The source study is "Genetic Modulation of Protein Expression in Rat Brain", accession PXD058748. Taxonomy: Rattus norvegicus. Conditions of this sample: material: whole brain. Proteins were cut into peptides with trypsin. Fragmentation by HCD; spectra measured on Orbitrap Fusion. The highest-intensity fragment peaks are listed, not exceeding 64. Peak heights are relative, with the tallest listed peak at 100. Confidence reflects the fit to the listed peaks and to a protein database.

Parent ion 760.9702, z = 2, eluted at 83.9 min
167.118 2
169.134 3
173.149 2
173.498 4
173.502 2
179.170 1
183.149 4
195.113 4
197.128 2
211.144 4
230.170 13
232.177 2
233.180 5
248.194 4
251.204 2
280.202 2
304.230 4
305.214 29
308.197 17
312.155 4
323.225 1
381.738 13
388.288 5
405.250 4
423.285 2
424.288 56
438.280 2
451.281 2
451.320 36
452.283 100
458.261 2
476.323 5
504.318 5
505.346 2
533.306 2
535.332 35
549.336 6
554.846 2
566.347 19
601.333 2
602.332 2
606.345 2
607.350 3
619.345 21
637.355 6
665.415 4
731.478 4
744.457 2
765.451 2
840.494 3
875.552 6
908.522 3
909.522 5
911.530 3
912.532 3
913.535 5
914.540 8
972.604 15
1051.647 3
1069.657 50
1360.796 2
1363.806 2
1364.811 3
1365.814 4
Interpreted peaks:
- int PP-CO, 167.118
- int PV-CO, 169.134
- int PL-CO, 183.149
- int PP, 195.113
- int PV, 197.128
- int PL, 211.144
- whole tag, 305.214
- int PPL, 308.197
- int PVD, 312.155
- y4^2, 381.738
- int PPLP, 405.250
- a1, 424.288
- y5^2, 438.280
- y1, 451.320
- b1, 452.283
- int PPLPV, 504.318
- y7^2, 535.332
- b2, 549.336
- y2, 566.347
- int PPLPVD, 619.345
- y3, 665.415
- y4-H2O, 744.457
- y5, 875.552
- y6, 972.604
- y7-H2O, 1051.647
- y7, 1069.657
Best candidate: (+304.21)-FPPLPVDK(+304.21)
ID confidence: near certain
Modified residues: a TMTpro tag on the N-terminus and a TMTpro tag on K8 | Formula: C61[13C]14H119N11[15N]4O17 | Calculated monoisotopic mass: 1519.9259 Da | Mass error: -0.1 ppm | Intensity explained: 78% | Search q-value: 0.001 | Neutral mass: 1519.926 Da | Order not shown by the fragments: none